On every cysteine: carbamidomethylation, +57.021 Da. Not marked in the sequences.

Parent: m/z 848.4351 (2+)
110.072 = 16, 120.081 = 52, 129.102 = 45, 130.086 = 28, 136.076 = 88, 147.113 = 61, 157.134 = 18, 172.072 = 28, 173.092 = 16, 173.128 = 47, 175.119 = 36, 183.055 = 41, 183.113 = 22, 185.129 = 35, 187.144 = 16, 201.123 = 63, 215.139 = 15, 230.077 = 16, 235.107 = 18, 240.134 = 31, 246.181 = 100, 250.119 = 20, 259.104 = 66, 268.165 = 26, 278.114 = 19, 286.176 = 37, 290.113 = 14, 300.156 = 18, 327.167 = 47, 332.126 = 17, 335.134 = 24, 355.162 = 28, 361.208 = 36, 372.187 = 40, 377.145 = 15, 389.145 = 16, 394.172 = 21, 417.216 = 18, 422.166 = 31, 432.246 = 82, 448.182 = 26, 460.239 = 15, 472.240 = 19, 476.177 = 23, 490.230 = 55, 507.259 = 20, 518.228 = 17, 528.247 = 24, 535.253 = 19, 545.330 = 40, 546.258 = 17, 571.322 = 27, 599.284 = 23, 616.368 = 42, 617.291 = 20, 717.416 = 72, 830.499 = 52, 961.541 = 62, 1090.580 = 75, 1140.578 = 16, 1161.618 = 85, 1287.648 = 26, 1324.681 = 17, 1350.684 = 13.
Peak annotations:
y1 +K 147.11
y2 +V 246.18
y3 +D 361.21
y4 +A 432.25
y5 +I 545.33
y6 +A 616.37
y7 +T 717.42
y8 +L 830.50
y9 +M 961.54
y10 +E 1090.58
y11 +A 1161.62
y12 +Y 1324.68
b2 +LS 201.12
b4 +GN 372.19
b5 +Y 535.25
y1-H2O 129.10
y1-NH3 130.09
b2-H2O 183.11
b3-H2O 240.13
b4-NH3 355.16
b5-NH3 518.23
a2 173.13
a5 507.26
internal AI-CO 157.13
internal GN 172.07
internal TA 173.09
internal AI 185.13
internal LT-CO 187.14
internal LT 215.14
internal YA 235.11
internal NY-CO 250.12
internal SGN 259.10
internal LTA-H2O 268.17
internal NY 278.11
internal LTA 286.18
internal IAD 300.16
internal AEM 332.13
internal GNY 335.13
internal MLTA 417.22
internal SGNY 422.17
immonium Y 136.08
Shortlist:
1) LSGNYAEMLTAIADVK, probability 99%
Modifications: none
Molecular formula: C74H122N18O25S
Calculated monoisotopic mass: 1694.8549 Da
Explained intensity: 73%
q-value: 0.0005
Observed mass: 1694.856 Da
Order not shown by the fragments: L1-S2, G3-N4

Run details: The study covers Spodoptera frugiperda and Trichoplusia ni. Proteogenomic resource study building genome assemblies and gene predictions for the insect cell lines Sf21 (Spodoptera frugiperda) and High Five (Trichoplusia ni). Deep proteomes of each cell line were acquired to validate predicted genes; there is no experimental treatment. Recorded for this sample: strain: Sf21; material: cells; extract: tryptic peptides, high pH reversed-phase prefractionated; method: MaxQuant Andromeda peak list, HCD FTMS. Enzyme used for proteolysis: trypsin. The peak lists were processed by MaxQuant, which moves fragments of known charge to their 1+ m/z.